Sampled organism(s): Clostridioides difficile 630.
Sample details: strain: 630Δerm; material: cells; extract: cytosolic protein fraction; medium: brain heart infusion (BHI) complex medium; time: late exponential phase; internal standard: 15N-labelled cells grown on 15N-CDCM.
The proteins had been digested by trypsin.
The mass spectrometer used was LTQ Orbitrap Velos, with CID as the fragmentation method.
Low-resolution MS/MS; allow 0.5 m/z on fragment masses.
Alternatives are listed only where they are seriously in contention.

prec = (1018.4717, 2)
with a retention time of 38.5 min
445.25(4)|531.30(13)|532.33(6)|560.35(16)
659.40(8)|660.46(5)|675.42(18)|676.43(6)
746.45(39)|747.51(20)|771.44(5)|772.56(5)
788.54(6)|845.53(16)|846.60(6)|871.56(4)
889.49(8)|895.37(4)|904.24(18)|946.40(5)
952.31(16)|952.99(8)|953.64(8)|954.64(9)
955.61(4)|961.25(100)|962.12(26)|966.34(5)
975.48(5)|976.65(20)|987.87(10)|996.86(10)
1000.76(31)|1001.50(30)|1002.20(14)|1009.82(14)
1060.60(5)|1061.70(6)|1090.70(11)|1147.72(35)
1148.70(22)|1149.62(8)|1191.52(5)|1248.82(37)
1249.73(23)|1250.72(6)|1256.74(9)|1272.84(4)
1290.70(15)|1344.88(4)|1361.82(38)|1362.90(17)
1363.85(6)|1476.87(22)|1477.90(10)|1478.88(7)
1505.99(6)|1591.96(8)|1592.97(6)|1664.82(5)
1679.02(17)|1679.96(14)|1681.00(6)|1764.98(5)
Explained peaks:
y5	531.30
y6	659.40
y7	746.45
y8	845.53
y9	976.65
y10	1090.70
y11	1147.72
y12	1248.82
y13	1361.82
y14	1476.87
y15	1591.96
y16	1679.02
y17++	904.24
y18++	961.25
b4	445.25
b5	560.35
b6	675.42
b7	788.54
b8	889.49
b10	1060.60
b11	1191.52
b12	1290.70
b17	1764.98
y13-NH3	1344.88
y18-H2O++	952.31
b7-NH3	771.44
b8-H2O	871.56
prec-H2O++	1009.82
b6 iso1	676.43
y7 iso1	747.51
y8 iso1	846.60
y11 iso1	1148.70
y12 iso1	1249.73
y13 iso1	1362.90
y14 iso1	1477.90
y15 iso1	1592.97
y16 iso1	1679.96
Top candidate: DNKSDDLTGNMVSQGTTPR (confidence 99%)
Error: +0.6 ppm
Matched intensity: 72%
Protein's organism: Clostridioides difficile
Precursor neutral mass: 2034.929 Da
Residues the ladder does not order: G15-T17, P18-R19